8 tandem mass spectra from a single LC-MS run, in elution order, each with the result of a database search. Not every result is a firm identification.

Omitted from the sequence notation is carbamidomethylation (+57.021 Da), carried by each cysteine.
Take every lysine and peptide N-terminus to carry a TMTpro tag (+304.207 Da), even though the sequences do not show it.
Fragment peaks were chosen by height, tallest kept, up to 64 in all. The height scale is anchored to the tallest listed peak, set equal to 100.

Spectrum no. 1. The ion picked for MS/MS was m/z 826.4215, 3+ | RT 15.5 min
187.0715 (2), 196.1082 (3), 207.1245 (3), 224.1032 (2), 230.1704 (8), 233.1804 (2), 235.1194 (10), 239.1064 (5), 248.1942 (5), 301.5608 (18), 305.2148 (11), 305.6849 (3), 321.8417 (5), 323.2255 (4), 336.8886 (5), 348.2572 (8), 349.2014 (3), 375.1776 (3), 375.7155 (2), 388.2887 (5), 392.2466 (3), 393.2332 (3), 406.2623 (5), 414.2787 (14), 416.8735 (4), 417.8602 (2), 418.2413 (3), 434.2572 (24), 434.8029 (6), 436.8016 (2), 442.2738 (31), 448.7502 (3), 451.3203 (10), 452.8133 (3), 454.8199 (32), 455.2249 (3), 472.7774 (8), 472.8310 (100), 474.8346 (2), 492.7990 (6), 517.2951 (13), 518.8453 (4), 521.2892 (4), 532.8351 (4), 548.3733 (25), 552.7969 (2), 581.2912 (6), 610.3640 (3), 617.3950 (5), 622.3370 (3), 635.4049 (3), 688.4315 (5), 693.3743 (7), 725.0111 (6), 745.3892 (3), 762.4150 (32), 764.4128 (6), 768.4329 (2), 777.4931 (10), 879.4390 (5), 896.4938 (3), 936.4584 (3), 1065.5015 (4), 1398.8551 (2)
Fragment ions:
* 451.32 = y1 +K
* 548.37 = y2 +P
* 442.27 = b1 +H
* 610.36 = b3 +PA
* 305.68 = b3(2+)
* 349.20 = b4(2+) +S
* 768.43 = b5 +A
* 896.49 = b6 +Q
* 448.75 = b6(2+)
* 617.40 = y3-H3PO4
* 688.43 = y4-H3PO4
* 375.72 = b5-H2O(2+)
* 414.28 = a1
* 455.22 = internal PASAQ
* 305.21 = cleaved tag
Proposed peptides:
  HPASAQSTPSSTPHAS[Phospho]PK isolated at M+1 (about even)
  HPASAQSTPSST[Phospho]PHASPK isolated at M+1 (less likely)
  HPASAQST[Phospho]PSSTPHASPK isolated at M+1 (less likely)
  HPASAQS[Phospho]TPSSTPHASPK isolated at M+1 (less likely)

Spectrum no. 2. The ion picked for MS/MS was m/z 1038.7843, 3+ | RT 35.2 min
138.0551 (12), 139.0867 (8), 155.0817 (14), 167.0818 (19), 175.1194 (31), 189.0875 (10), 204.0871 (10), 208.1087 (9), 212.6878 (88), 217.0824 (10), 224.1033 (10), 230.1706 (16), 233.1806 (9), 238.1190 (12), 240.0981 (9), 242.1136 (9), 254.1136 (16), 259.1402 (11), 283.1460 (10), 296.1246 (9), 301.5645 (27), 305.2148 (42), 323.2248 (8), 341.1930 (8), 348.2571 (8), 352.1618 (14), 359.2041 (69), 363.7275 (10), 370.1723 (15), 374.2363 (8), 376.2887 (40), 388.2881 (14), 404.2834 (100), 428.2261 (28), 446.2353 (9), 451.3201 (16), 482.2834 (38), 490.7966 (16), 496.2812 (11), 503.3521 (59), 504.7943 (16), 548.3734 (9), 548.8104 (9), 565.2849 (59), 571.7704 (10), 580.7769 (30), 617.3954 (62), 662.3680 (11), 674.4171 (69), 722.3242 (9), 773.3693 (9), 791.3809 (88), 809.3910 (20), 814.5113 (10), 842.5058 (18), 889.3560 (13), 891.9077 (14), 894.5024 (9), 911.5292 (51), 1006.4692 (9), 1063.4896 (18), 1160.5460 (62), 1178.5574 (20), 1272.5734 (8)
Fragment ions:
* 175.12 = y1 +R
* 359.20 = y3 +PS
* 889.36 = y7
* 404.28 = b1 +V
* 503.35 = b2 +V
* 617.40 = b3 +N
* 674.42 = b4 +G
* 842.51 = b6 +PA
* 341.19 = y3-H2O
* 428.23 = y4-H3PO4
* 565.28 = y5-H3PO4
* 283.15 = y5-H3PO4(2+)
* 791.38 = y7-H3PO4
* 1006.47 = y9-H3PO4
* 1063.49 = y10-H3PO4
* 1160.55 = y11-H3PO4
* 580.78 = y11-H3PO4(2+)
* 911.53 = b7-H3PO4
* 376.29 = a1
* 814.51 = a6
* 155.08 = internal GP
* 189.09 = internal ST
* 217.08 = internal SE
* 224.10 = internal PGS-H2O
* 242.11 = internal PGS
* 370.17 = internal PGSQ
* 305.21 = cleaved tag
Proposed peptides:
  VVNGPAS[Phospho]PSESTSEEPGSQPEHS[Phospho]PSR isolated at M+1 (highly likely)
Explained intensity: 63%

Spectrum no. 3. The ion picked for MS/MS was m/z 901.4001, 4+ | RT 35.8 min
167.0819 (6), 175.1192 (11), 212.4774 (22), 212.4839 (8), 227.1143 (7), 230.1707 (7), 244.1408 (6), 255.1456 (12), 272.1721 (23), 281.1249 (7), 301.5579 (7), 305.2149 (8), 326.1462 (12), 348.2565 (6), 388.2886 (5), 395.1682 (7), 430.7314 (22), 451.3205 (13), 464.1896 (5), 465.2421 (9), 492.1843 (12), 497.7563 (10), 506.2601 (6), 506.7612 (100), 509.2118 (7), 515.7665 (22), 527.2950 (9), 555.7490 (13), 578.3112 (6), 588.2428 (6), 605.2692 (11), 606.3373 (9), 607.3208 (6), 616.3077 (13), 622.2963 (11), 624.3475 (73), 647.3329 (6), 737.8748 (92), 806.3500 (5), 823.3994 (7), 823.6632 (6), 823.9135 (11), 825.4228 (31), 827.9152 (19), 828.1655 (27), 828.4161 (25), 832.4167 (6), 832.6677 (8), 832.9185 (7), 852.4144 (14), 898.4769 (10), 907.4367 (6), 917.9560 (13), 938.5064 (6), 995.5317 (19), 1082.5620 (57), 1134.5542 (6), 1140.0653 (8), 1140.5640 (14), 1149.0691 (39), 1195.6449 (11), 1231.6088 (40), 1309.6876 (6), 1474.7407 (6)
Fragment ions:
* 175.12 = y1 +R
* 272.17 = y2 +P
* 1134.55 = y10
* 1231.61 = y11 +P
* 616.31 = y11(2+)
* 1474.74 = y13 +SR
* 737.87 = y13(2+)
* 907.44 = y16(2+) +HSD
* 1149.07 = y21(2+)
* 578.31 = b3 +GSE
* 255.15 = y2-NH3
* 1140.07 = y21-H2O(2+)
* 1140.56 = y21-NH3(2+)
* 647.33 = b4-H3PO4
* 430.73 = b6-H3PO4(2+)
* 305.21 = cleaved tag
Proposed peptides:
  GSES[Phospho]GRS[Phospho]T[Phospho]PSLSVHSDSRPPSSTYQQAPR (less likely)
  GSES[Phospho]GRST[Phospho]PSLS[Phospho]VHSDSRPPSSTYQQAPR (less likely)
  GSES[Phospho]GRST[Phospho]PS[Phospho]LSVHSDSRPPSSTYQQAPR (less likely)
  GSES[Phospho]GRS[Phospho]TPSLS[Phospho]VHSDSRPPSSTYQQAPR (less likely)

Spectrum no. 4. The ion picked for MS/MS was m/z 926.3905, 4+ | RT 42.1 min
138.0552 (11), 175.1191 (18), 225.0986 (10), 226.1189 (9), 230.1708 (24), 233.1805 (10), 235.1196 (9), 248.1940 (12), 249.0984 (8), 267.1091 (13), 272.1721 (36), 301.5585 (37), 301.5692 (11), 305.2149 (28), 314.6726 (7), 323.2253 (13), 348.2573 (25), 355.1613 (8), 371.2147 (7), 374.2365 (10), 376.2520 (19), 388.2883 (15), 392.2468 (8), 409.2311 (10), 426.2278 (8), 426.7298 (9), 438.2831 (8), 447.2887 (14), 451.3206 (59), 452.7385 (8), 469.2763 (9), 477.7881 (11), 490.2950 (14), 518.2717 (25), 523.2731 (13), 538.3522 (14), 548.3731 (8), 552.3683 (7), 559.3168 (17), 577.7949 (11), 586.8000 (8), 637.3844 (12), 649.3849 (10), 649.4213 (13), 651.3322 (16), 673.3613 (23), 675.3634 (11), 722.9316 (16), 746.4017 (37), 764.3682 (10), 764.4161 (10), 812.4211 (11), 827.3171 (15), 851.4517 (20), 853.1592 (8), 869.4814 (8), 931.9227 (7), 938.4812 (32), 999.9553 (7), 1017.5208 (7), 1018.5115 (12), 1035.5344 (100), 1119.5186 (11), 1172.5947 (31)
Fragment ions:
* 175.12 = y1 +R
* 272.17 = y2 +P
* 409.23 = y3 +H
* 523.27 = y4 +N
* 651.33 = y5 +Q
* 764.42 = y6 +L
* 851.45 = y7 +S
* 426.23 = y7(2+)
* 938.48 = y8 +S
* 1035.53 = y9 +P
* 518.27 = y9(2+)
* 1172.59 = y10 +H
* 586.80 = y10(2+)
* 999.96 = y17(2+)
* 376.25 = b1 +A
* 490.30 = b2 +N
* 1017.52 = y9-H2O
* 1018.51 = y9-NH3
* 577.79 = y10-H2O(2+)
* 559.32 = b3-H3PO4
* 673.36 = b4-H3PO4
* 348.26 = a1
* 235.12 = internal HP
* 249.10 = internal EH-H2O
* 267.11 = internal EH
* 305.21 = cleaved tag
Proposed peptides:
  ANS[Phospho]NLT[Phospho]LT[Phospho]DTEHENTETDHPSSLQNHPR (about even)
  ANS[Phospho]NLT[Phospho]LTDT[Phospho]EHENTETDHPSSLQNHPR (less likely)
  ANS[Phospho]NLTLT[Phospho]DT[Phospho]EHENTETDHPSSLQNHPR (less likely)

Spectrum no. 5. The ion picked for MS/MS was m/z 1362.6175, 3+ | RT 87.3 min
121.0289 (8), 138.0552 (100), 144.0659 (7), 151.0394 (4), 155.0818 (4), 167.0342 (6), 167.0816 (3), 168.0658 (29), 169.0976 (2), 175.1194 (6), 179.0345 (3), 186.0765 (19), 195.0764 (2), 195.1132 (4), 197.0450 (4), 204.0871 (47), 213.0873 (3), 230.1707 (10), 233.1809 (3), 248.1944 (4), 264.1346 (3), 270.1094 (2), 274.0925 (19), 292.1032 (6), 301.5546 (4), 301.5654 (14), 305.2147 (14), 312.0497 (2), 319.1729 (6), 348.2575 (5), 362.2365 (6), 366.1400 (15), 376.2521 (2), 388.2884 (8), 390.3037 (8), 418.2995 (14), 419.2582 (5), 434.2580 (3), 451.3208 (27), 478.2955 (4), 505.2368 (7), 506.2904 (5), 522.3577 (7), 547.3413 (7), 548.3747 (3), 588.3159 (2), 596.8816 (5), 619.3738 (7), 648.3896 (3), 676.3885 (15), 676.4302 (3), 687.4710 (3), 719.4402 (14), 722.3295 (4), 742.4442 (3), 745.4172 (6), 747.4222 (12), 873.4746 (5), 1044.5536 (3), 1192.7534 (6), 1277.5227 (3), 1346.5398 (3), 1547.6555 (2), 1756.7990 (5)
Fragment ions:
* 175.12 = y1 +R
* 319.17 = y3 +GS
* 505.24 = y5 +GE
* 1277.52 = y12
* 418.30 = b1 +I
* 547.34 = b2 +E
* 676.39 = b3 +E
* 747.42 = b4 +A
* 1044.55 = b7 +PEA
* 1346.54 = y13-H3PO4
* 1756.80 = y17-H3PO4
* 1547.66 = y29-H2O(2+)
* 390.30 = a1
* 648.39 = a3
* 305.21 = cleaved tag
Proposed peptides:
  IEEAPEAAPQPSQARPSS[Phospho]PISLS[Phospho]AEEENAEGEGSR isolated at M+1 (about even)
  IEEAPEAAPQPSQARPSS[Phospho]PIS[Phospho]LSAEEENAEGEGSR isolated at M+1 (less likely)
  IEEAPEAAPQPSQARPS[Phospho]SPISLS[Phospho]AEEENAEGEGSR isolated at M+1 (less likely)
  IEEAPEAAPQPS[Phospho]QARPSSPISLS[Phospho]AEEENAEGEGSR isolated at M+1 (less likely)

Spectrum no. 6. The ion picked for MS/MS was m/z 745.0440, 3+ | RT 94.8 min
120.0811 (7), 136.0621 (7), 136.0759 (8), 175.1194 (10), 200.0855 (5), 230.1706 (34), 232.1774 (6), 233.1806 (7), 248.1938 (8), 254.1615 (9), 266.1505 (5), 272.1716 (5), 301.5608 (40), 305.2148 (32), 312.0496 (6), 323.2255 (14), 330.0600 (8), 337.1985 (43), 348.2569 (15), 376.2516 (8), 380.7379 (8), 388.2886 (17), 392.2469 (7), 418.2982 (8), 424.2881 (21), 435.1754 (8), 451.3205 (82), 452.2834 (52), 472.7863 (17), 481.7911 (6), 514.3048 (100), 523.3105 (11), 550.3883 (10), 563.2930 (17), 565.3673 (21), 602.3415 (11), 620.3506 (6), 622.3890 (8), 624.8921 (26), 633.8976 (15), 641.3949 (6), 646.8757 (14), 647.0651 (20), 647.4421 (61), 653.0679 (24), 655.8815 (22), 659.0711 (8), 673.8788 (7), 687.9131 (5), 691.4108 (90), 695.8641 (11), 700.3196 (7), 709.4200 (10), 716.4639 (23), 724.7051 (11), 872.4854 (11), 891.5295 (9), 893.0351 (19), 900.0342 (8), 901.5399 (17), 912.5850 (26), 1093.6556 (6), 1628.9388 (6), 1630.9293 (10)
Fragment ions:
* 451.32 = y1 +K
* 550.39 = y2 +V
* 647.44 = y3 +P
* 452.28 = b1 +F
* 565.37 = b2 +I
* 622.39 = b3 +G
* 716.46 = y4-H3PO4
* 912.59 = y6-H3PO4
* 673.88 = y9-H3PO4(2+)
* 691.41 = b4-H3PO4
* 472.79 = b6-H3PO4(2+)
* 563.29 = b7-H3PO4(2+)
* 424.29 = a1
* 435.18 = internal PRT[Phospho]
* 120.08 = imm F
* 305.21 = cleaved tag
Proposed peptides:
  FIGS[Phospho]PRT[Phospho]PVS[Phospho]PVK (almost certain)
Explained intensity: 42%

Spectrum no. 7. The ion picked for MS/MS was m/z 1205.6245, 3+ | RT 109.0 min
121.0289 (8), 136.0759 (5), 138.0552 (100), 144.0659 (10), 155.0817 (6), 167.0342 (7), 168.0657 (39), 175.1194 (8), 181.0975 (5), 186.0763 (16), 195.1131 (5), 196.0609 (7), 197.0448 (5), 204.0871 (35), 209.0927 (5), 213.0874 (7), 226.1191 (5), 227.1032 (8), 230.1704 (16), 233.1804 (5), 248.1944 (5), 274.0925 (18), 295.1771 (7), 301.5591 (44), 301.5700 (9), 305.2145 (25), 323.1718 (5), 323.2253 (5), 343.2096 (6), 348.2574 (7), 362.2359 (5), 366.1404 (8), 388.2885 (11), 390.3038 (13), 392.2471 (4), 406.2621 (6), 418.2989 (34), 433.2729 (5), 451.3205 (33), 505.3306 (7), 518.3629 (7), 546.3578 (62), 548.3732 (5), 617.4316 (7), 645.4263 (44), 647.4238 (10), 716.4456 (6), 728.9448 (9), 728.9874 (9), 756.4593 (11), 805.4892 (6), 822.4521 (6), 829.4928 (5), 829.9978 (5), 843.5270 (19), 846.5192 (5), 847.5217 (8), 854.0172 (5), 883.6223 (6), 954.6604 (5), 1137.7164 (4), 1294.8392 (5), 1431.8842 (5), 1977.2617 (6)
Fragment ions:
* 451.32 = y1 +K
* 883.62 = y2 +K
* 954.66 = y3 +A
* 647.42 = y6(2+) +PEL
* 418.30 = b1 +L
* 546.36 = b2 +Q
* 645.43 = b3 +V
* 843.53 = b5 +PT
* 390.30 = a1
* 518.36 = a2
* 617.43 = a3
* 305.21 = cleaved tag
Proposed peptides:
  LQVPTPEEM[Oxidation]SNLTPES[Phospho]S[Phospho]PELAKK isolated at M+1 (less likely)
  LQVPTPEEM[Oxidation]S[Phospho]NLT[Phospho]PESSPELAKK isolated at M+1 (less likely)
  LQVPTPEEM[Oxidation]SNLT[Phospho]PESS[Phospho]PELAKK isolated at M+1 (less likely)
  LQVPTPEEM[Oxidation]S[Phospho]NLTPESS[Phospho]PELAKK isolated at M+1 (less likely)

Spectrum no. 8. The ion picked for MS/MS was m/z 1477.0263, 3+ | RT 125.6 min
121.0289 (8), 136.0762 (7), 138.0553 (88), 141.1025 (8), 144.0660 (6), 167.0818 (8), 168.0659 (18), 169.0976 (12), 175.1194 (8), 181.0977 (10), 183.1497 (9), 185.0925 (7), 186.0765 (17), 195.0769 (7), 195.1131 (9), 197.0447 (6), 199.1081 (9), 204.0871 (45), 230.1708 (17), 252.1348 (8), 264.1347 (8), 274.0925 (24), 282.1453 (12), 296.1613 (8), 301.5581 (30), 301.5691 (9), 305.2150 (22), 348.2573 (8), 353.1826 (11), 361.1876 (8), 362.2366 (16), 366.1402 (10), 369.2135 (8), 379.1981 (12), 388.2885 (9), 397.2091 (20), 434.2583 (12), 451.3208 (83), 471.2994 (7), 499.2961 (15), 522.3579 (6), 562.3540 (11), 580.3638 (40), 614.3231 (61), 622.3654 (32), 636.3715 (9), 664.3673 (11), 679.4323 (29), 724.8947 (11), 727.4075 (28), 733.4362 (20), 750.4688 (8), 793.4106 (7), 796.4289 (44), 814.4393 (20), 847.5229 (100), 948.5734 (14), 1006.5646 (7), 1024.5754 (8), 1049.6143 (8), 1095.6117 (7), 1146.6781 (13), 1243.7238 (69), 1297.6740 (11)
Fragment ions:
* 451.32 = y1 +K
* 580.36 = y2 +E
* 679.43 = y3 +V
* 750.47 = y4 +A
* 847.52 = y5 +P
* 948.57 = y6 +T
* 1049.61 = y7 +T
* 1146.68 = y8 +P
* 1243.72 = y9 +P
* 622.37 = y9(2+)
* 362.24 = b1 +G
* 499.30 = b2 +H
* 614.32 = b3 +D
* 727.41 = b4 +L
* 814.44 = b5 +S
* 1024.58 = b7 +PL
* 1095.61 = b8 +A
* 1297.67 = b10 +SD
* 562.35 = y2-H2O
* 733.44 = y4-NH3
* 796.43 = b5-H2O
* 1006.56 = b7-H2O
* 471.30 = a2
* 141.10 = internal PA-CO
* 167.08 = internal SP-H2O
* 169.10 = internal PA
* 181.10 = internal PT-H2O
* 185.09 = internal SP
* 195.11 = internal PP
* 199.11 = internal PT
* 296.16 = internal PPT
* 369.21 = internal SPLA
* 397.21 = internal PPTT
* 136.08 = imm Y
* 305.22 = cleaved tag
Proposed peptides:
  GHDLSPLASDILTNTS[Phospho]GS[Phospho]M[Oxidation]DEGDDYLPPTTPAVEK isolated at M+1 (less likely)
  GHDLSPLASDILT[Phospho]NTS[Phospho]GSM[Oxidation]DEGDDYLPPTTPAVEK isolated at M+1 (less likely)
  GHDLSPLASDILT[Phospho]NTSGS[Phospho]M[Oxidation]DEGDDYLPPTTPAVEK isolated at M+1 (less likely)
  GHDLSPLASDILTNT[Phospho]S[Phospho]GSM[Oxidation]DEGDDYLPPTTPAVEK isolated at M+1 (less likely)

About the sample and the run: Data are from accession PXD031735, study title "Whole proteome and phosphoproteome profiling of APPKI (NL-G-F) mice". Sample organism: Mus musculus. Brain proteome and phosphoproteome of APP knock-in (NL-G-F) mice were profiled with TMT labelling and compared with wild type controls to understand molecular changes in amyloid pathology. Recorded for this sample: material: brain. Proteolytic enzyme: trypsin. Fragmentation was carried out by HCD, with Q Exactive HF as the instrument.